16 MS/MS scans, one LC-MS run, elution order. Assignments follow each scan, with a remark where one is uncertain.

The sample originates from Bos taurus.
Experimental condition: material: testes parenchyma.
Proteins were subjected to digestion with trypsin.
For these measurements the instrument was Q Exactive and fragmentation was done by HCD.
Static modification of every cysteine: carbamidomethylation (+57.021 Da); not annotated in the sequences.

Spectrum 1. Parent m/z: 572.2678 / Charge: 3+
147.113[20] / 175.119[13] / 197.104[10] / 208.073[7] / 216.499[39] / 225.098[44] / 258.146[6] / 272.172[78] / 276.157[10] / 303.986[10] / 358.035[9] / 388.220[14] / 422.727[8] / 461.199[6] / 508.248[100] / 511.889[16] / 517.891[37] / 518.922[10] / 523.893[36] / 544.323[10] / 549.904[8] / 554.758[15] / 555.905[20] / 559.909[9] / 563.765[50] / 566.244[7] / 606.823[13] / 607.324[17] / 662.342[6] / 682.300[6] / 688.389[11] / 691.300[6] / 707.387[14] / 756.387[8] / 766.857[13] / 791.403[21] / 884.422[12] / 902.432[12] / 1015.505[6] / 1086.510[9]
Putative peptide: NQDPHETHNLAADPR (confidence 0.30); alternatively something unlisted (confidence 0.70)
Precursor neutral mass: 1713.782 Da
Annotation:
147.113[20] = ? / 175.119[13] = y1+ / 197.104[10] = ? / 208.073[7] = ? / 216.499[39] = ? / 225.098[44] = b2-H2O+ / 258.146[6] = ? / 272.172[78] = y2+ / 276.157[10] = ? / 303.986[10] = ? / 358.035[9] = ? / 388.220[14] = ? / 422.727[8] = ? / 461.199[6] = ? / 508.248[100] = ? / 511.889[16] = ? / 517.891[37] = ? / 518.922[10] = ? / 523.893[36] = ? / 544.323[10] = ? / 549.904[8] = ? / 554.758[15] = ? / 555.905[20] = ? / 559.909[9] = ? / 563.765[50] = ? / 566.244[7] = ? / 606.823[13] = ? / 607.324[17] = ? / 662.342[6] = ? / 682.300[6] = ? / 688.389[11] = ? / 691.300[6] = ? / 707.387[14] = ? / 756.387[8] = y7+ / 766.857[13] = ? / 791.403[21] = ? / 884.422[12] = ? / 902.432[12] = ? / 1015.505[6] = ? / 1086.510[9] = ?

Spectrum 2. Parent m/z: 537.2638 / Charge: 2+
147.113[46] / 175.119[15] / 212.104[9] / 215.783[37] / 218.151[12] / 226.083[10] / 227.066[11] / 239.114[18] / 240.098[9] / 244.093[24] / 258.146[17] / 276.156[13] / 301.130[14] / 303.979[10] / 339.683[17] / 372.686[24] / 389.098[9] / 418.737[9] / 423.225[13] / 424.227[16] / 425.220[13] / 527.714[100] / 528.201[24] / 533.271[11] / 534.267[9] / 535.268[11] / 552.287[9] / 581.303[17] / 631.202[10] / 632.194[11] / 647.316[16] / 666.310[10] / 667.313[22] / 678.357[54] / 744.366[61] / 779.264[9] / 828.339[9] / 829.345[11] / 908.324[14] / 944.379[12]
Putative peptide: no reliable match
Precursor neutral mass: 1072.513 Da

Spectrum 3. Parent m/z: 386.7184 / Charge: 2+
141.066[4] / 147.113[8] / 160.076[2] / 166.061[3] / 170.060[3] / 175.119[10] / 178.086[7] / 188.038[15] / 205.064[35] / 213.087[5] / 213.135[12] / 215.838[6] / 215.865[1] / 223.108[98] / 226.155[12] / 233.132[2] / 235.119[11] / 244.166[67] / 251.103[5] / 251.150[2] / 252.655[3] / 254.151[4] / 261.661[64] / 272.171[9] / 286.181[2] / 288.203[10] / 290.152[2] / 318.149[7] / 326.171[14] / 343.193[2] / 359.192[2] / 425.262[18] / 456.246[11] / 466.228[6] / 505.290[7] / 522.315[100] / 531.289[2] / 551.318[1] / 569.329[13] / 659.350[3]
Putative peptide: LGGQEIR (confidence 0.30); alternatively VAADQIR (confidence 0.10); alternatively something unlisted (confidence 0.60)
Another sequence also explains some of the peaks.
Precursor neutral mass: 771.422 Da
Annotation for the first candidate:
141.066[4] = ? / 147.113[8] = ? / 160.076[2] = ? / 166.061[3] = ? / 170.060[3] = ? / 175.119[10] = y1+ / 178.086[7] = ? / 188.038[15] = ? / 205.064[35] = ? / 213.087[5] = ? / 213.135[12] = ? / 215.838[6] = ? / 215.865[1] = ? / 223.108[98] = ? / 226.155[12] = ? / 233.132[2] = ? / 235.119[11] = ? / 244.166[67] = ? / 251.103[5] = ? / 251.150[2] = ? / 252.655[3] = ? / 254.151[4] = ? / 261.661[64] = ? / 272.171[9] = ? / 286.181[2] = ? / 288.203[10] = y2+ / 290.152[2] = ? / 318.149[7] = ? / 326.171[14] = ? / 343.193[2] = ? / 359.192[2] = ? / 425.262[18] = ? / 456.246[11] = ? / 466.228[6] = ? / 505.290[7] = ? / 522.315[100] = ? / 531.289[2] = ? / 551.318[1] = ? / 569.329[13] = ? / 659.350[3] = y6+

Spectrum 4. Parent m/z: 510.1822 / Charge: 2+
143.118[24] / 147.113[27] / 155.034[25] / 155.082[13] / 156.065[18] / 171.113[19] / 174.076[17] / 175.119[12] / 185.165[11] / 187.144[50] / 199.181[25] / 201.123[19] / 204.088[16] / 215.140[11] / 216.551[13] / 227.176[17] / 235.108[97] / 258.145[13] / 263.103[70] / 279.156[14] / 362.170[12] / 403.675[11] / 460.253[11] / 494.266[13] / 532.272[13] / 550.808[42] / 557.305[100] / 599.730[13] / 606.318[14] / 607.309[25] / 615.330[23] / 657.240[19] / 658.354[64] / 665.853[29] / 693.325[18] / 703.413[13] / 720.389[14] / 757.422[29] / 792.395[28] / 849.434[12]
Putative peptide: no confident match
Precursor neutral mass: 1018.350 Da
Seems to contain ions of: DFVTPGQQK/2 at m/z 510.26, with y1+ 147.113, b2+ 263.103, b3+ 362.170, y4+ 460.253, y5+ 557.305, y6+ 658.354, y7+ 757.422

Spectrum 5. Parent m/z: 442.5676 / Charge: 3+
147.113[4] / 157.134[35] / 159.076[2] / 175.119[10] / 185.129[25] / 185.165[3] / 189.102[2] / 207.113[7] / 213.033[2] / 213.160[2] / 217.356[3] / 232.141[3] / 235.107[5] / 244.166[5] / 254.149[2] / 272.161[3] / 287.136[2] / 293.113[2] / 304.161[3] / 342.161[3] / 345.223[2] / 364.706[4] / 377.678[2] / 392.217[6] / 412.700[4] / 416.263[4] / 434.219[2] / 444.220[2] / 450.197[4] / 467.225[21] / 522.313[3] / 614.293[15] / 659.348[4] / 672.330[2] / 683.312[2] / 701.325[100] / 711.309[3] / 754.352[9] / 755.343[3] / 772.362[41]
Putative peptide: not identified
Precursor neutral mass: 1324.681 Da

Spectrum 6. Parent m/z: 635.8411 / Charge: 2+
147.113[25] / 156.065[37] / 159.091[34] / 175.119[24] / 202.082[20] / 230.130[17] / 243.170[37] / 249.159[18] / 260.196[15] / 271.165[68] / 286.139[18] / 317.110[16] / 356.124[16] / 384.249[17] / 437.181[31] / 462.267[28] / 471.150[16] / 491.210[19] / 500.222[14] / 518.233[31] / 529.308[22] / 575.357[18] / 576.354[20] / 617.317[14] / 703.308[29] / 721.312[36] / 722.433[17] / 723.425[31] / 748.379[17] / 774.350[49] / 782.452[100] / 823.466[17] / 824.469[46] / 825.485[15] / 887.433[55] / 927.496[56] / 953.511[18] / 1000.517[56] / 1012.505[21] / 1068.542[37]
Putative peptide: no peptide assigned
Precursor neutral mass: 1269.668 Da

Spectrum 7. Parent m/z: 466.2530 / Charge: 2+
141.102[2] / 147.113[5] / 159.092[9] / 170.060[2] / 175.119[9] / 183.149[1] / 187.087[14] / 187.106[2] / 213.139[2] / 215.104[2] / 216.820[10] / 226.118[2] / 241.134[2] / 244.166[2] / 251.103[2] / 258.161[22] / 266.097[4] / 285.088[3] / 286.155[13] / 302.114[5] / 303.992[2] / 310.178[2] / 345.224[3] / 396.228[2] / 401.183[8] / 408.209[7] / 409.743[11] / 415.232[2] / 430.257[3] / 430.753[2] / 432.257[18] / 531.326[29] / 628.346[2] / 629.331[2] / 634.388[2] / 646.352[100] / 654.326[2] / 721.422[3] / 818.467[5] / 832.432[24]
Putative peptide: unknown
Precursor neutral mass: 930.491 Da

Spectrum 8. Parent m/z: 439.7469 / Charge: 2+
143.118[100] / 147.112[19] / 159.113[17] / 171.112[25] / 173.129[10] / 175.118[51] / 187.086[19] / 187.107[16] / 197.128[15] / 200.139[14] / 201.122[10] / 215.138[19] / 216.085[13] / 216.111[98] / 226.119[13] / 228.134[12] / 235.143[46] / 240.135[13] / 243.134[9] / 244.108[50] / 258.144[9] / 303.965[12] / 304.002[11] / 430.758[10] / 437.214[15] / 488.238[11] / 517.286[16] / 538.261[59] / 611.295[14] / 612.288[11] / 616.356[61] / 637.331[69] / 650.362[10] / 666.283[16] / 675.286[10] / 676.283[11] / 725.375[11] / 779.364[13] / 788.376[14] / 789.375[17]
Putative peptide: unknown
Precursor neutral mass: 877.479 Da

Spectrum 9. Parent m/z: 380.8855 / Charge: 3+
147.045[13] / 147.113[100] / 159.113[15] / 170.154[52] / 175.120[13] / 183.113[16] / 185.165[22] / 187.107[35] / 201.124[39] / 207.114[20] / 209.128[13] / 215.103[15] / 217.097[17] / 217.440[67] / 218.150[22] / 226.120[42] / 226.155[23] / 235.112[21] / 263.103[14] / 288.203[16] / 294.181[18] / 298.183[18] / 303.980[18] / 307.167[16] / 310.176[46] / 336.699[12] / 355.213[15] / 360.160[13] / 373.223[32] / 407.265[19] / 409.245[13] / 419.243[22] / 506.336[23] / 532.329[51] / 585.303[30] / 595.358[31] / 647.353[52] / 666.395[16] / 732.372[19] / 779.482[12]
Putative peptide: FDVLAPHLTK (confidence 0.85); alternatively something unlisted (confidence 0.15)
Mass error: +0.7 ppm | Share of listed intensity explained: 22% | Cleavages seen: 5 of 9 | Precursor neutral mass: 1139.635 Da
Annotation:
147.045[13] = ? / 147.113[100] = y1+ / 159.113[15] = ? / 170.154[52] = ? / 175.120[13] = ? / 183.113[16] = ? / 185.165[22] = ? / 187.107[35] = ? / 201.124[39] = ? / 207.114[20] = ? / 209.128[13] = ? / 215.103[15] = ? / 217.097[17] = ? / 217.440[67] = ? / 218.150[22] = ? / 226.120[42] = ? / 226.155[23] = ? / 235.112[21] = a2+ / 263.103[14] = b2+ / 288.203[16] = ? / 294.181[18] = ? / 298.183[18] = y5++ / 303.980[18] = ? / 307.167[16] = ? / 310.176[46] = ? / 336.699[12] = ? / 355.213[15] = ? / 360.160[13] = ? / 373.223[32] = ? / 407.265[19] = ? / 409.245[13] = ? / 419.243[22] = LAPH internal / 506.336[23] = ? / 532.329[51] = ? / 585.303[30] = ? / 595.358[31] = y5+ / 647.353[52] = ? / 666.395[16] = y6+ / 732.372[19] = ? / 779.482[12] = y7+

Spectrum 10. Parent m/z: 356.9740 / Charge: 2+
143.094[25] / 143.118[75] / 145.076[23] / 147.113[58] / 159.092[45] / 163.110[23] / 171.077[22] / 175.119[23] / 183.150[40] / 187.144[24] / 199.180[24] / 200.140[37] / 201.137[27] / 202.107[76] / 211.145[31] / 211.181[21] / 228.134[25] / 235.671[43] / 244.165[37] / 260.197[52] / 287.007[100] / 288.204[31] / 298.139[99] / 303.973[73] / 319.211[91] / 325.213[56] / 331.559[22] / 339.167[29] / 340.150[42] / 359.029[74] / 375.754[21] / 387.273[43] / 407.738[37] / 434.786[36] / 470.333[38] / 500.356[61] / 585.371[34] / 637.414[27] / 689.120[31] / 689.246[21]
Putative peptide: unidentified
Precursor neutral mass: 711.933 Da

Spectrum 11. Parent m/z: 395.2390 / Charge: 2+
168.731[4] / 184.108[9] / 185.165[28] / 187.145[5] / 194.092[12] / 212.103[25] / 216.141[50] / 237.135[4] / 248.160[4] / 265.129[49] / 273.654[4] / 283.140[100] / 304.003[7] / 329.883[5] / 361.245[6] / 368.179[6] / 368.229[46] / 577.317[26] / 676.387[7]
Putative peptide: unidentified
Precursor neutral mass: 788.463 Da

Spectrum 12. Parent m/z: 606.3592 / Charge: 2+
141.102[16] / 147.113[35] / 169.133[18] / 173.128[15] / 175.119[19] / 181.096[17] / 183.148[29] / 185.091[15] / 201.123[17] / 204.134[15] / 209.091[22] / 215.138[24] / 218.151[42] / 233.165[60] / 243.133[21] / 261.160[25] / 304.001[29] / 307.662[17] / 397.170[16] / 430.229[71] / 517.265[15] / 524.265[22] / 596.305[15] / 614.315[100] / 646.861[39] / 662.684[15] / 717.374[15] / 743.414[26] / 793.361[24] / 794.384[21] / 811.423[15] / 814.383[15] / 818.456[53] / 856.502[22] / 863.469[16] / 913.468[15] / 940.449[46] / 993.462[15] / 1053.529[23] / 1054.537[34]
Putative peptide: no peptide assigned
Precursor neutral mass: 1210.704 Da
Seems to contain ions of: FLLDHQGELFPSPDAK/3 at m/z 605.31, with y1+ 147.113, y2+ 218.151, b2+ 261.160, y4+ 430.229, y5+ 517.265, y6+ 614.315, b8+ 940.449, b9+ 1053.529

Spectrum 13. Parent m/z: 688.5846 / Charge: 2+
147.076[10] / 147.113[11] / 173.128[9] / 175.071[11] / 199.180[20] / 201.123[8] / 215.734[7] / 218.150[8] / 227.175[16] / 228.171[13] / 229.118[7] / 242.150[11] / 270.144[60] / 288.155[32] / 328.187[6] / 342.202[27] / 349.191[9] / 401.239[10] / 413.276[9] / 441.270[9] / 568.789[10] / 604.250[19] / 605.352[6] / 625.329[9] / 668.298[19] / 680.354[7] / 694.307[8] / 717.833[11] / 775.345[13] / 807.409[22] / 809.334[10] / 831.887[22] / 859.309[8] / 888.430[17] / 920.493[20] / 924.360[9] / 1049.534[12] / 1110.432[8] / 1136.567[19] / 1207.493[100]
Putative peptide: none found
Precursor neutral mass: 1375.155 Da
Seems to contain ions of: SSILLDVKPWDDETDMAK/3 at m/z 688.34, with y1+ 147.113, b2+ 175.071, y2+ 218.150, b3+ 288.155, y3+ 349.191, b4+ 401.239, y6+ 694.307, y7+ 809.334, y8+ 924.360, y10+ 1207.493

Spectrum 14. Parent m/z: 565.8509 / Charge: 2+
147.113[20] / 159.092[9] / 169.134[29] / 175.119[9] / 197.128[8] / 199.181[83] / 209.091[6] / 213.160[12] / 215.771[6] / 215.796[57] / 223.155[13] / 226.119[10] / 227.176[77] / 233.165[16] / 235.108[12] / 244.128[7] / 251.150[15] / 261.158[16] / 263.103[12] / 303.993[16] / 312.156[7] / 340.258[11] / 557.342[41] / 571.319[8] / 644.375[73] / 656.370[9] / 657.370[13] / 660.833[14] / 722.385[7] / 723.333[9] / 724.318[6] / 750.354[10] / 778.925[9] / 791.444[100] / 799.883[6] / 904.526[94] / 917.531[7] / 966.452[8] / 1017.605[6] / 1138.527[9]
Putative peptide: LLLFSPSVVR (confidence 0.95)
Mass error: +1.2 ppm | Share of listed intensity explained: 61% | Cleavages seen: 6 of 9 | Precursor neutral mass: 1129.687 Da
Annotation:
147.113[20] = ? / 159.092[9] = ? / 169.134[29] = ? / 175.119[9] = y1+ / 197.128[8] = ? / 199.181[83] = a2+ / 209.091[6] = ? / 213.160[12] = ? / 215.771[6] = ? / 215.796[57] = ? / 223.155[13] = ? / 226.119[10] = ? / 227.176[77] = b2+ / 233.165[16] = LF-CO internal / 235.108[12] = FS internal / 244.128[7] = ? / 251.150[15] = ? / 261.158[16] = LF internal / 263.103[12] = ? / 303.993[16] = ? / 312.156[7] = ? / 340.258[11] = b3+ / 557.342[41] = y5+ / 571.319[8] = ? / 644.375[73] = y6+ / 656.370[9] = ? / 657.370[13] = ? / 660.833[14] = ? / 722.385[7] = ? / 723.333[9] = ? / 724.318[6] = ? / 750.354[10] = ? / 778.925[9] = ? / 791.444[100] = y7+ / 799.883[6] = ? / 904.526[94] = y8+ / 917.531[7] = ? / 966.452[8] = ? / 1017.605[6] = y9+ / 1138.527[9] = ?

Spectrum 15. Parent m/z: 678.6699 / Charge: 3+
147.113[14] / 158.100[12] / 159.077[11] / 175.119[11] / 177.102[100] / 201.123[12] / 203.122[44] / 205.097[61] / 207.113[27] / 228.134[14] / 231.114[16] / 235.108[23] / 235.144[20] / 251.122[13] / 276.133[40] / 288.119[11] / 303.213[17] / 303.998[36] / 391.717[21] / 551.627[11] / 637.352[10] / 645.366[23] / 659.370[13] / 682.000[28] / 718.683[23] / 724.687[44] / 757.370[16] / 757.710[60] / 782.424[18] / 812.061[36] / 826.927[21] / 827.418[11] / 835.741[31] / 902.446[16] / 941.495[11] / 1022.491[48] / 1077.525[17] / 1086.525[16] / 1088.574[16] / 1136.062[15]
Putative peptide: no peptide assigned
Precursor neutral mass: 2032.988 Da

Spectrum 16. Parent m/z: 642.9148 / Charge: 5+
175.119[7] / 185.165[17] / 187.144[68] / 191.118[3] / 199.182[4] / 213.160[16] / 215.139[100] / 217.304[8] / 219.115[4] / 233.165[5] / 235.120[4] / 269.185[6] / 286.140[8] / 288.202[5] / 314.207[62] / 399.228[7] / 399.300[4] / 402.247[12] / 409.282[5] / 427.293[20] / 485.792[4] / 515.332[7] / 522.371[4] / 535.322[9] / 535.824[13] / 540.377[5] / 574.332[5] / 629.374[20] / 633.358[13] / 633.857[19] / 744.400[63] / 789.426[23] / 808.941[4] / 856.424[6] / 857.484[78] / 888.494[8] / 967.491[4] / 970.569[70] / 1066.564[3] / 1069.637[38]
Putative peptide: not identified
Precursor neutral mass: 3209.538 Da
Seems to contain ions of: TLVLLDNLNLR/2 at m/z 642.39, with y1+ 175.119, b2+ 215.139, y2+ 288.202, b3+ 314.207, y3+ 402.247, b4+ 427.293, y4+ 515.332, b5+ 540.377, y5+ 629.374, y6+ 744.400, y7+ 857.484, y8+ 970.569, y9+ 1069.637